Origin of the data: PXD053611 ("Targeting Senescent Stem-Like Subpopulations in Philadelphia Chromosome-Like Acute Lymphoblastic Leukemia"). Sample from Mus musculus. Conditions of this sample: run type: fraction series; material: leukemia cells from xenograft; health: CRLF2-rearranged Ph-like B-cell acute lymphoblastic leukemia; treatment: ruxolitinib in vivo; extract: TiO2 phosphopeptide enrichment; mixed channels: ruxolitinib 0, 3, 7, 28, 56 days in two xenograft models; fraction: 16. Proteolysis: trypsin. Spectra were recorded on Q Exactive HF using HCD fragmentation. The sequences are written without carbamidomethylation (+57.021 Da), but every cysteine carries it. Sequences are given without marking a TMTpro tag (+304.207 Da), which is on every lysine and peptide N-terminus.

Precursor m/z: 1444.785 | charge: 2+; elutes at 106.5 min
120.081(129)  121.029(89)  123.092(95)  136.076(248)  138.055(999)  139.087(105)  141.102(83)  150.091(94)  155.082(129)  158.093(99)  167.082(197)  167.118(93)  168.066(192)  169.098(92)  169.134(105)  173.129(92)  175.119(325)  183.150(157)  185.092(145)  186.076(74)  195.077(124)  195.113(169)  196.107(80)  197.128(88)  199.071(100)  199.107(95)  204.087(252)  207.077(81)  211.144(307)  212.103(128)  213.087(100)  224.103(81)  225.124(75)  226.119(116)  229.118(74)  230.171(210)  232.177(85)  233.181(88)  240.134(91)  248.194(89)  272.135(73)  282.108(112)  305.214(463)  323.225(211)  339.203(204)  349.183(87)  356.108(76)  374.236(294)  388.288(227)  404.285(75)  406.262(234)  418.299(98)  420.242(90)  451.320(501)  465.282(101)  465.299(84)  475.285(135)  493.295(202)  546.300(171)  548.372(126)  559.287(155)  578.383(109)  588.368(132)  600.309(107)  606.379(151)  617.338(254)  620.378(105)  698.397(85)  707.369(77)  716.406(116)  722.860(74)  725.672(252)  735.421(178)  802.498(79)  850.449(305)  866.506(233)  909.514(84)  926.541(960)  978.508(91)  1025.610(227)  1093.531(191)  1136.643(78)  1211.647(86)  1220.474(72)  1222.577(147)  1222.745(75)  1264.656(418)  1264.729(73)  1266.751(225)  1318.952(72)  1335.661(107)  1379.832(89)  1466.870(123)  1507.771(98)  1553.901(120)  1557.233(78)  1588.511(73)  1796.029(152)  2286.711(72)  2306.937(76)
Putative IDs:
- TSIEDQDELSSLLQVPLVAGTVNR: near certain
Modifications: only the fixed ones
Calculated mass: 2887.5463 Da
Share of listed intensity explained: 37%
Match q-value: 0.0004
Protein's organism: Mus musculus
Neutral mass: 2887.555 Da
Peak identities:
ion	m/z
y1 +R	175.119
y5	546.300
y6 +A	617.338
y7 +V	716.406
y9 +PL	926.541
y10 +V	1025.610
y12 +LQ	1266.751
y13 +L	1379.832
y14 +S	1466.870
y15 +S	1553.901
y17 +EL	1796.029
b1 +T	406.262
b2 +S	493.295
b3 +I	606.379
b4 +E	735.421
b5 +D	850.449
b6 +Q	978.508
b7 +D	1093.531
b8 +E	1222.577
b9 +L	1335.661
y1-NH3	158.093
y2-NH3	272.135
y6-NH3	600.309
y7-H2O	698.397
y9-NH3	909.514
y11-NH3	1136.643
b2-H2O	475.285
b3-H2O	588.368
a2	465.299
a3	578.383
intact tag	305.214